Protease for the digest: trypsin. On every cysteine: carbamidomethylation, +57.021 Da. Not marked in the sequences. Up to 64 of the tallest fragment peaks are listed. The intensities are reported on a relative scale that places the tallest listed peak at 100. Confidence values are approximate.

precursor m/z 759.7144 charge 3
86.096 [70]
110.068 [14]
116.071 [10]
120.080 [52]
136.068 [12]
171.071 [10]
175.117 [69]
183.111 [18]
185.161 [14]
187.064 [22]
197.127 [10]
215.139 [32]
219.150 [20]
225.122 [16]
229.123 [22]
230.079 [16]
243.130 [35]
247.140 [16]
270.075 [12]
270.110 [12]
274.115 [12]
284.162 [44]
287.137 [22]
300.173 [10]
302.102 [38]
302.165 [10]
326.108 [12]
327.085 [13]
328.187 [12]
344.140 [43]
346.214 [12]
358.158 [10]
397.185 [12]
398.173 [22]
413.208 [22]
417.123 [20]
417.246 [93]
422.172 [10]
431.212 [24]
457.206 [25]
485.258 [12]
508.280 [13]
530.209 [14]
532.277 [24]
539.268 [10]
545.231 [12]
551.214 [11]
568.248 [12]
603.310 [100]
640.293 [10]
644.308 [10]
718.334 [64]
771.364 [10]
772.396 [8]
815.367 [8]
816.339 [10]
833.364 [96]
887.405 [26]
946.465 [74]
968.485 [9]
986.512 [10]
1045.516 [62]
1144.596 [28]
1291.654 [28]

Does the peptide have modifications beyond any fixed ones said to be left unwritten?
No.

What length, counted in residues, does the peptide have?
The peptide is 21 residues long.

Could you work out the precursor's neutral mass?
The expression (m/z − 1.00728) × 3 evaluates to 2276.121 Da.

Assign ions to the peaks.
86.096 = immonium L/I, 120.080 = immonium F, 171.071 = b2-H2O, 175.117 = y1, 197.127 = internal TL-H2O, 215.139 = internal TL, 219.150 = internal VF-CO, 225.122 = internal LE-H2O, 230.079 = internal ND, 243.130 = internal LE, 247.140 = internal VF, 284.162 = b3-H2O, 287.137 = y2-NH3, 302.102 = internal DDA, 302.165 = b3, 328.187 = internal VLD, 344.140 = internal LDD, 346.214 = internal VFV, 358.158 = internal DLE, 413.208 = b4-H2O, 417.123 = internal DDAD, 417.246 = y3, 431.212 = b4, 532.277 = y4, 603.310 = y5, 718.334 = y6, 772.396 = b8, 815.367 = y7-H2O, 816.339 = y7-NH3, 833.364 = y7, 887.405 = b9, 946.465 = y8, 968.485 = b10-H2O, 986.512 = b10, 1045.516 = y9, 1144.596 = y10, 1291.654 = y11

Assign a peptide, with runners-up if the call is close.
STLELGGNDVFVVLDDADLER [99%]

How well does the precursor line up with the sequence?
Theoretical m/z 759.7130; mass error +1.8 ppm.

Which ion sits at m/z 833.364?
The identity of the m/z 833.364 peak is y7: the last 7 residues (DDADLER), charge 1+.

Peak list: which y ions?
y1, y3, y4, y5, y6, y7, y8, y9, y10 and y11.

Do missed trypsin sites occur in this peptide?
Missed sites: 0.